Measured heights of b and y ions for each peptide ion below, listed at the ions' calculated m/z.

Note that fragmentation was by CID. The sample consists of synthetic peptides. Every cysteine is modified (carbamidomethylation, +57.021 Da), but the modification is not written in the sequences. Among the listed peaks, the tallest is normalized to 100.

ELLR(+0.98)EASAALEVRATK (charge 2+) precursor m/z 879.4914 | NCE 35
356.2180 , 2.0 b_3
475.2987 , 5.0 y_4
574.3671 , 9.0 y_5
623.3435 , 4.0 y_12++
701.8860 , 1.0 y_13++
703.4097 , 9.0 y_6
713.3828 , 2.0 b_6
755.9149 , 1.0 b_14++
758.4281 , 4.0 y_14++
806.4387 , 4.0 b_15++
814.9702 , 13.0 y_15++
816.4938 , 10.0 y_7
871.4520 , 100.0 b_8
887.5309 , 6.0 y_8
942.4891 , 1.0 b_9
958.5680 , 6.0 y_9
1045.6000 , 11.0 y_10
1055.5731 , 1.0 b_10
1116.6372 , 12.0 y_11
1184.6157 , 2.0 b_11
1245.6797 , 18.0 y_12
1611.8701 , 1.0 b_15

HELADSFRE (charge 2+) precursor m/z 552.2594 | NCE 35
267.1088 , 37.0 b_2
304.1616 , 1.0 y_2
362.6667 , 2.0 y_6++
380.1928 , 9.0 b_3
451.2299 , 10.0 y_3
478.7329 , 7.0 b_8++
538.2620 , 36.0 y_4
566.2569 , 17.0 b_5
653.2889 , 13.0 y_5
724.3260 , 34.0 y_6
800.3574 , 2.0 b_7
837.4101 , 100.0 y_7
966.4527 , 32.0 y_8

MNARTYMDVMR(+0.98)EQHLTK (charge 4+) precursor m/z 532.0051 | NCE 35
246.0907 , 3.0 b_2
361.2445 , 2.0 y_3
369.1736 , 3.0 b_6++
378.2060 , 3.0 y_6++
381.5378 , 1.0 y_9+++
434.6938 , 2.0 b_7++
456.7485 , 2.0 y_7++
457.5386 , 1.0 b_11+++
463.5602 , 4.0 y_11+++
473.2289 , 2.0 b_4
492.2073 , 3.0 b_8++
498.3035 , 2.0 y_4
500.5528 , 3.0 b_12+++
522.2687 , 17.0 y_8++
541.7415 , 2.0 b_9++
571.8030 , 7.0 y_9++
574.2766 , 1.0 b_5
588.9254 , 3.0 b_14+++
603.6309 , 5.0 y_14+++
607.2618 , 2.0 b_10++
626.3621 , 1.0 y_5
627.3099 , 48.0 y_15+++
629.3165 , 14.0 y_10++
660.3026 , 25.0 b_16+++
665.3243 , 100.0 y_16+++
694.8367 , 12.0 y_11++
737.3399 , 6.0 b_6
755.4046 , 4.0 y_6
776.3683 , 1.0 y_12++
983.4073 , 1.0 b_8
1082.4757 , 1.0 b_9

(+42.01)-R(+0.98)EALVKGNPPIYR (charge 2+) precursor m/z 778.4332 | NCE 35
329.1456 , 7.0 b_2
338.1823 , 4.0 y_2
400.1827 , 28.0 b_3
451.2664 , 2.0 y_3
456.2509 , 1.0 b_8++
472.7693 , 3.0 y_8++
513.2667 , 30.0 b_4
522.3035 , 3.0 y_9++
548.3191 , 9.0 y_4
578.8455 , 4.0 y_10++
609.8457 , 1.0 b_11++
612.3351 , 12.0 b_5
614.3641 , 26.0 y_11++
645.3719 , 68.0 y_5
678.8853 , 28.0 y_12++
691.3774 , 3.0 b_12++
740.4301 , 9.0 b_6
759.4148 , 20.0 y_6
797.4516 , 2.0 b_7
816.4363 , 100.0 y_7
911.4945 , 26.0 b_8
944.5312 , 66.0 y_8
1008.5472 , 3.0 b_9
1043.5996 , 37.0 y_9
1156.6837 , 9.0 y_10
1218.6841 , 3.0 b_11
1227.7208 , 5.0 y_11
1356.7634 , 7.0 y_12
1381.7474 , 3.0 b_12

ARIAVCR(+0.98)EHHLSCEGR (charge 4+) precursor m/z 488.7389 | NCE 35
232.1404 , 3.0 y_2
256.1712 , 1.0 b_5++
332.4874 , 1.0 y_8+++
336.1865 , 1.0 b_6++
341.2296 , 1.0 b_3
361.1830 , 6.0 y_3
375.5016 , 3.0 y_9+++
412.2667 , 6.0 b_4
429.6980 , 3.0 y_7++
448.9033 , 2.0 b_11+++
477.9140 , 100.0 b_12+++
481.2068 , 6.0 y_11+++
498.2274 , 4.0 y_8++
511.3351 , 9.0 b_5
514.2296 , 1.0 y_12+++
521.2137 , 7.0 y_4
562.7487 , 10.0 y_9++
574.2717 , 3.0 b_14+++
575.6033 , 2.0 y_14+++
608.2457 , 11.0 y_5
616.3093 , 7.0 b_10++
641.2913 , 4.0 y_10++
671.3657 , 3.0 b_6
672.8513 , 2.0 b_11++
721.3298 , 4.0 y_6

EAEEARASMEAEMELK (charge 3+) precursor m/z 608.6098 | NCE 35
201.0870 , 5.0 b_2
260.1969 , 15.0 y_2
260.6436 , 18.0 y_4++
325.1649 , 3.0 y_5++
330.1296 , 9.0 b_3
343.6588 , 2.0 b_6++
360.6835 , 11.0 y_6++
389.2395 , 21.0 y_3
422.6934 , 3.0 b_8++
425.2048 , 15.0 y_7++
459.1722 , 3.0 b_4
488.2137 , 8.0 b_9++
490.7250 , 24.0 y_8++
520.2800 , 41.0 y_4
530.2093 , 8.0 b_5
534.2410 , 18.0 y_9++
552.7349 , 9.0 b_10++
569.7596 , 10.0 y_10++
588.2535 , 39.0 b_11++
647.8101 , 52.0 y_11++
649.3225 , 78.0 y_5
652.7748 , 5.0 b_12++
683.3287 , 70.0 y_12++
686.3104 , 3.0 b_6
718.2950 , 4.0 b_13++
720.3597 , 98.0 y_6
747.8500 , 48.0 y_13++
757.3475 , 2.0 b_7
782.8163 , 11.0 b_14++
812.3713 , 100.0 y_14++
839.3584 , 5.0 b_15++
844.3795 , 3.0 b_8
847.8898 , 1.0 y_15++
849.4022 , 81.0 y_7
975.4200 , 3.0 b_9
980.4427 , 21.0 y_8
1067.4747 , 4.0 y_9
1138.5118 , 2.0 y_10

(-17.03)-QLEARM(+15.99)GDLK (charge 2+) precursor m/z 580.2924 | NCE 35
225.1234 , 1.0 b_2
260.1969 , 49.0 y_2
354.1660 , 2.0 b_3
375.2238 , 1.0 y_3
403.7131 , 10.0 y_7++
432.2453 , 1.0 y_4
450.6976 , 3.0 b_8++
468.2344 , 2.0 y_8++
507.2397 , 2.0 b_9++
728.3396 , 1.0 b_6
735.3818 , 1.0 y_6
785.3610 , 1.0 b_7
806.4189 , 1.0 y_7
900.3880 , 100.0 b_8
1013.4720 , 14.0 b_9

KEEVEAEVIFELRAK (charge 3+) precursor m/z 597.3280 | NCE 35
218.1499 , 1.0 y_2
243.6316 , 1.0 b_4++
374.2510 , 5.0 y_3
382.2267 , 16.0 y_6++
408.1927 , 2.0 b_7++
438.7687 , 14.0 y_7++
457.7269 , 3.0 b_8++
486.2558 , 3.0 b_4
487.3351 , 18.0 y_4
488.3029 , 13.0 y_8++
514.2689 , 2.0 b_9++
552.8242 , 2.0 y_9++
587.8032 , 11.0 b_10++
588.3428 , 5.0 y_10++
615.2985 , 3.0 b_5
616.3777 , 24.0 y_5
652.8641 , 9.0 y_11++
686.3356 , 3.0 b_6
702.3983 , 14.0 y_12++
763.4461 , 59.0 y_6
766.9196 , 54.0 y_13++
786.9171 , 10.0 b_13++
815.3781 , 23.0 b_7
822.4356 , 14.0 b_14++
831.4409 , 100.0 y_14++
876.5302 , 16.0 y_7
914.4465 , 30.0 b_8
975.5986 , 4.0 y_8
1027.5306 , 12.0 b_9
1104.6411 , 1.0 y_9
1175.6783 , 1.0 y_10
1303.6416 , 1.0 b_11

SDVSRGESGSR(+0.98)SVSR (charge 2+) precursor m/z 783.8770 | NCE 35
448.2514 , 12.0 y_4
545.2678 , 5.0 b_5
560.2549 , 1.0 b_11++
602.2892 , 2.0 b_6
605.3365 , 1.0 y_5
633.3133 , 2.0 y_12++
653.3051 , 1.0 b_13++
682.8475 , 100.0 y_13++
731.3318 , 18.0 b_7
740.3610 , 2.0 y_14++
749.3900 , 3.0 y_7
818.3639 , 3.0 b_8
836.4221 , 7.0 y_8
875.3854 , 2.0 b_9
962.4174 , 1.0 b_10
1022.4861 , 7.0 y_10
1119.5026 , 2.0 b_11
1392.6350 , 2.0 b_14

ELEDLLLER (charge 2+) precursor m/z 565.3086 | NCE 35
175.1190 , 8.0 y_1
243.1339 , 5.0 b_2
304.1616 , 57.0 y_2
322.2105 , 1.0 y_5++
372.1765 , 2.0 b_3
417.2456 , 100.0 y_3
444.2453 , 6.0 y_7++
487.2035 , 5.0 b_4
500.7873 , 6.0 y_8++
530.3297 , 70.0 y_4
600.2875 , 6.0 b_5
643.4138 , 13.0 y_5
713.3716 , 10.0 b_6
758.4407 , 19.0 y_6
826.4557 , 5.0 b_7
887.4833 , 20.0 y_7
955.4982 , 4.0 b_8
1000.5673 , 1.0 y_8

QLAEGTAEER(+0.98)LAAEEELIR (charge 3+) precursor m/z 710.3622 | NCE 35
242.1499 , 1.0 b_2
288.2030 , 32.0 y_2
313.1870 , 5.0 b_3
330.1898 , 3.0 y_5++
394.7111 , 2.0 y_6++
401.2871 , 14.0 y_3
430.2296 , 2.0 y_7++
442.2296 , 4.0 b_4
465.7482 , 7.0 y_8++
522.2902 , 7.0 y_9++
530.3297 , 18.0 y_4
543.7567 , 15.0 b_10++
600.2988 , 54.0 b_6
600.8328 , 7.0 y_10++
635.8173 , 61.0 b_12++
659.3723 , 33.0 y_5
665.3541 , 3.0 y_11++
671.3359 , 41.0 b_7
735.8572 , 17.0 b_14++
765.3939 , 6.0 y_13++
788.4149 , 42.0 y_6
800.3785 , 22.0 b_8
815.9178 , 6.0 y_14++
844.4285 , 12.0 y_15++
859.4520 , 53.0 y_7
864.8998 , 44.0 b_16++
908.9498 , 5.0 y_16++
921.4418 , 95.0 b_17++
929.4211 , 9.0 b_9
930.4891 , 46.0 y_8
944.4683 , 9.0 y_17++
977.9838 , 100.0 b_18++
1043.5731 , 12.0 y_9
1086.5062 , 11.0 b_10
1199.5902 , 6.0 b_11
1200.6583 , 3.0 y_10
1270.6273 , 7.0 b_12
1341.6644 , 3.0 b_13
1470.7070 , 1.0 b_14

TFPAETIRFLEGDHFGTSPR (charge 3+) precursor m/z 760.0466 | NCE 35
249.1234 , 1.7 b_2
401.2037 , 3.4 y_7++
458.7480 , 1.7 b_8++
487.2279 , 6.8 y_9++
517.2729 , 6.8 y_5
647.3035 , 1.7 b_6
664.3413 , 10.2 y_6
681.8563 , 1.7 b_12++
739.3698 , 15.3 b_13++
801.4002 , 6.8 y_7
807.8992 , 3.4 b_14++
816.4181 , 1.7 y_14++
866.9419 , 6.8 y_15++
881.4334 , 1.7 b_15++
931.4632 , 6.8 y_16++
960.4680 , 3.4 b_17++
966.9818 , 3.4 y_17++
973.4486 , 3.4 y_9
1015.5081 , 100.0 y_18++
1102.4912 , 3.4 y_10
1305.6837 , 1.7 b_11

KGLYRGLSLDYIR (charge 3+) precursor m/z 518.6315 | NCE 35
175.1190 , 2.0 y_1
288.2030 , 1.0 y_2
394.7425 , 2.0 b_7++
438.2585 , 1.0 b_8++
451.2664 , 16.0 y_3
494.8005 , 3.0 b_9++
546.8116 , 1.0 y_9++
552.3140 , 7.0 b_10++
566.2933 , 8.0 y_4
628.3433 , 5.0 y_10++
633.8457 , 1.0 b_11++
679.3774 , 3.0 y_5
684.8853 , 17.0 y_11++
690.3877 , 3.0 b_12++
713.3961 , 100.0 y_12++
766.4094 , 3.0 y_6
936.5149 , 1.0 y_8